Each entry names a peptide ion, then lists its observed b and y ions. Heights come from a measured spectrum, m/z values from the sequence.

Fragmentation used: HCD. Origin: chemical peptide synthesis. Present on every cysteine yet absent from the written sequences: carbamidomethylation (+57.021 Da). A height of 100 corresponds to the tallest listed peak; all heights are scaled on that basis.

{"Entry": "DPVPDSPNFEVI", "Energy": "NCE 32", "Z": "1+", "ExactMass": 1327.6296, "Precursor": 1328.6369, "ms2": [[1197.542, 9, "b11"], [1116.557, 6, "y10"], [1098.474, 22, "b10"], [1017.489, 100, "y9"], [969.431, 14, "b9"], [822.363, 7, "b8"], [805.409, 17, "y7"], [718.377, 92, "y6"], [708.320, 4, "b7"], [611.267, 35, "b6"], [524.235, 9, "b5"], [507.281, 7, "y4"], [409.208, 14, "b4"], [312.155, 43, "b3"], [231.170, 8, "y2"], [213.087, 50, "b2"]]}

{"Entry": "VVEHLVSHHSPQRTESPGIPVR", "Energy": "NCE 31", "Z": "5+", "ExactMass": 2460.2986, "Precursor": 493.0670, "ms2": [[989.498, 9, "b18^2+"], [912.461, 4, "b16^2+"], [901.489, 2, "b8"], [868.945, 3, "b15^2+"], [780.916, 4, "y14^2+"], [712.386, 16, "y13^2+"], [712.047, 3, "y19^3+"], [668.870, 19, "y12^2+"], [666.361, 8, "y18^3+"], [660.001, 53, "b18^3+"], [628.666, 5, "y17^3+"], [608.643, 13, "b16^3+"], [595.643, 3, "y16^3+"], [579.632, 3, "b15^3+"], [578.330, 4, "b5"], [566.633, 3, "y15^3+"], [563.294, 8, "b10^2+"], [541.346, 3, "y5"], [520.946, 7, "y14^3+"], [519.778, 4, "b9^2+"], [465.246, 6, "b4"], [408.216, 4, "b11^3+"], [371.240, 100, "y3"], [274.187, 15, "y2"], [199.144, 5, "b2"], [186.124, 38, "y3^2+"], [175.119, 15, "y1"]]}

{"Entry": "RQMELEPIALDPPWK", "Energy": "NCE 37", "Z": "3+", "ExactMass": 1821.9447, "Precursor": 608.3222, "ms2": [[1068.551, 1, "b9"], [1036.583, 4, "y9"], [997.514, 2, "b8"], [939.530, 4, "y8"], [826.446, 17, "y7"], [787.377, 65, "b6"], [755.409, 3, "y6"], [658.334, 22, "b5"], [642.325, 3, "y5"], [545.250, 31, "b4"], [527.298, 100, "y4"], [518.795, 1, "y9^2+"], [430.245, 14, "y3"], [416.207, 4, "b3"], [394.192, 1, "b6^2+"], [333.192, 5, "y2"], [285.167, 1, "b2"], [273.129, 2, "b4^2+"], [147.113, 4, "y1"]]}

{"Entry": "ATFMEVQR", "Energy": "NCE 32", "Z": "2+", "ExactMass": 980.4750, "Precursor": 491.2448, "ms2": [[910.445, 4, "y7"], [809.397, 77, "y6"], [662.329, 100, "y5"], [531.289, 81, "y4"], [451.201, 1, "b4"], [405.202, 3, "y6^2+"], [402.246, 31, "y3"], [331.668, 3, "y5^2+"], [320.160, 4, "b3"], [303.178, 9, "y2"], [175.119, 18, "y1"], [173.092, 18, "b2"]]}